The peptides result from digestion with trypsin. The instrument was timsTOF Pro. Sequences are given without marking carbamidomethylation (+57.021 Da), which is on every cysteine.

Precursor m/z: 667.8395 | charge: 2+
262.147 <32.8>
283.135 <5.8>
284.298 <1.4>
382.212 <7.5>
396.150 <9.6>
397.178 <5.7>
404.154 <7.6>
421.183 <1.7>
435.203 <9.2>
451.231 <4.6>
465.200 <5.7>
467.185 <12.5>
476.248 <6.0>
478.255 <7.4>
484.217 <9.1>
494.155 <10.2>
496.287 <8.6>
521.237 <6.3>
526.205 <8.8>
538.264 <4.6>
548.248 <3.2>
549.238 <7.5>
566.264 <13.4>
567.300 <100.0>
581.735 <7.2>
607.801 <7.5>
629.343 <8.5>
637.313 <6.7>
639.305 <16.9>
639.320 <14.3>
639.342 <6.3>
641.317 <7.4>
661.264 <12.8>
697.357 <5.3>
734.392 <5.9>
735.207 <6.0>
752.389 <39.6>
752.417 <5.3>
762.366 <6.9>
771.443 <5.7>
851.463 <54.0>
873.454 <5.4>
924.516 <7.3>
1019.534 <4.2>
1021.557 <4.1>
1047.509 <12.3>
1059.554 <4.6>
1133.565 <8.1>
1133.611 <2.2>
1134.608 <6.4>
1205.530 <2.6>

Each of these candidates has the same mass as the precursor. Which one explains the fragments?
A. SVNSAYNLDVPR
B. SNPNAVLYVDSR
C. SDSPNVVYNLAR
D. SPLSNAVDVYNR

Answer: B
Matched b and y fragment ions: 0 for A, 8 for B, 0 for C and 0 for D.

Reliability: 0.99
Peak annotations:
- y10++, 567.300
- y7, 851.463
- y6, 752.389
- y2, 262.147
- y5, 639.305
- b6-NH3, 566.264
- b5-NH3, 467.185
- b4-NH3, 396.150
- b5, 484.217
- internal PNAV, 382.212
- y4, 476.248
- y6-H2O, 734.392
- internal YVDS, 465.200
- y9-NH3, 1019.534
- y10, 1133.611